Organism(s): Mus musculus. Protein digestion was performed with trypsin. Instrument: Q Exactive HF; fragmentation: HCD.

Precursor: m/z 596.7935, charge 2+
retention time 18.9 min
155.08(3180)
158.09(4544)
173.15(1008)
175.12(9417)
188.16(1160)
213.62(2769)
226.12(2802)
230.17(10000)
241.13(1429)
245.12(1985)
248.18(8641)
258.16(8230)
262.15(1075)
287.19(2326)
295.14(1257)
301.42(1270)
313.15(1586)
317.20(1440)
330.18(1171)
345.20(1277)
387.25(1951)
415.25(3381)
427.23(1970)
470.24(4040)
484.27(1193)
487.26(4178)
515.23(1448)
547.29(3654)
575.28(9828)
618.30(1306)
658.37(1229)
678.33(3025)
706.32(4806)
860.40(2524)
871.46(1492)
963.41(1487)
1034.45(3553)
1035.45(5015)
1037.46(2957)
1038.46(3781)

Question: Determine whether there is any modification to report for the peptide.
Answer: Yes, a TMT 6/10/11-plex tag on the N-terminus and carbamidomethylation on C3.

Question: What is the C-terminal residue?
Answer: R, that is, arginine.

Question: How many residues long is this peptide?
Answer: 9 amino acid residues.

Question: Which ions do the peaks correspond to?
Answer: y1 +R = 175.12; y2 +S = 262.15; y5 +PGA = 487.26; y6 +M = 618.30; b1 +[TMT6plex]-G = 287.19; b2 +Q = 415.25; b3 +C[Carbamidomethyl] = 575.28; b4 +M = 706.32; b6 +PG = 860.40; y1-NH3 = 158.09; y2-NH3 = 245.12; y5-NH3 = 470.24; a2 = 387.25; a3 = 547.29; a4 = 678.33; int(PG) = 155.08; int(PGA) = 226.12; int(PGAS) = 313.15; cleaved tag = 230.17

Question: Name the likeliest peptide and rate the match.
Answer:
  [TMT6plex]-GQC[Carbamidomethyl]MPGASR (0.99)

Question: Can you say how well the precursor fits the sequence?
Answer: Calc. m/z 596.7919, error +2.8 ppm.

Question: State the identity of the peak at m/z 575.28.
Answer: m/z 575.28 is identified as b3, representing the first 3 residues (GQC), charge 1+.